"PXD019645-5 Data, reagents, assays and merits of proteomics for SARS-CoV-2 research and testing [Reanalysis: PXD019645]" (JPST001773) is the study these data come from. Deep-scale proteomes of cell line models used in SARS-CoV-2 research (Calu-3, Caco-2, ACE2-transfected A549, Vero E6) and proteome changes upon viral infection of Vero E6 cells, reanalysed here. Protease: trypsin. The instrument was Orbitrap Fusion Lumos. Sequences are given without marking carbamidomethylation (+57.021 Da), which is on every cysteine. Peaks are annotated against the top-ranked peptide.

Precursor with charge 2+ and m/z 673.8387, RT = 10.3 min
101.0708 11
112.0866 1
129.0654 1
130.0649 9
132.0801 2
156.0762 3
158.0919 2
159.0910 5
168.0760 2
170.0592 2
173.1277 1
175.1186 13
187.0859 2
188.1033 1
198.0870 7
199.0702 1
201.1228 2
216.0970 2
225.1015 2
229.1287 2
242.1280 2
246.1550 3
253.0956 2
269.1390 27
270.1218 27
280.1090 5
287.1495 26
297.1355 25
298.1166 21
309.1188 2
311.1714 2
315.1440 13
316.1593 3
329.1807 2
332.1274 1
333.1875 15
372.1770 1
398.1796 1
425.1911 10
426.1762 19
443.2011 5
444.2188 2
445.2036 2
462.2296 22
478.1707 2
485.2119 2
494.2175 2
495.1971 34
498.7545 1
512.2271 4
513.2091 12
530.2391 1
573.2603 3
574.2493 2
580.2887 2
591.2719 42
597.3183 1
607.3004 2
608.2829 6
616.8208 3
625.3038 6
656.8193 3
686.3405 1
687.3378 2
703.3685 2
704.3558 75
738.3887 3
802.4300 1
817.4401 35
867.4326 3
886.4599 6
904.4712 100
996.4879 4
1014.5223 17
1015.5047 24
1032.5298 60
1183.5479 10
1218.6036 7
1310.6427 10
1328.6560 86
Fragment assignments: y1 +R 175.12; y2 +A 246.16; y3 +S 333.19; y4 +E 462.23; y5 +E 591.27; y6 +I 704.36; y7 +L 817.44; y8 +S 904.47; y9 +Q 1032.53; y10 +W 1218.60; b2 +QW 315.14; b3 +Q 443.20; b4 +S 530.24; y1-NH3 158.09; y2-NH3 229.13; y3-NH3 316.16; y4-H2O 444.22; y4-NH3 445.20; y5-H2O 573.26; y5-NH3 574.25; y6-H2O 686.34; y8-H2O 886.46; y9-H2O 1014.52; y9-NH3 1015.50; b2-H2O 297.14; b2-NH3 298.12; b3-H2O 425.19; b3-NH3 426.18; b4-H2O 512.23; b4-NH3 513.21; b5-H2O 625.30; b6-H2O 738.39; b7-H2O 867.43; a1 101.07; a2 287.15; internal-SL-CO 173.13; internal-QS-CO 188.10; internal-QS-H2O 198.09; internal-SL 201.12; internal-QS 216.10; internal-QSL-H2O 311.17; internal-QSL 329.18; internal-IEE 372.18; imm(R-NH3) 112.09; imm(W) 159.09
Peptide: QWQSLIEESAR (prob. 0.99)
Modified residues: none
Formula: C58H91N17O20
Calculated mass: 1345.6626 Da
Mass error: +0.2 ppm
Explained intensity: 70%
Cleavages seen: 10 of 10
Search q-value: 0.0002
Order not shown by the fragments: none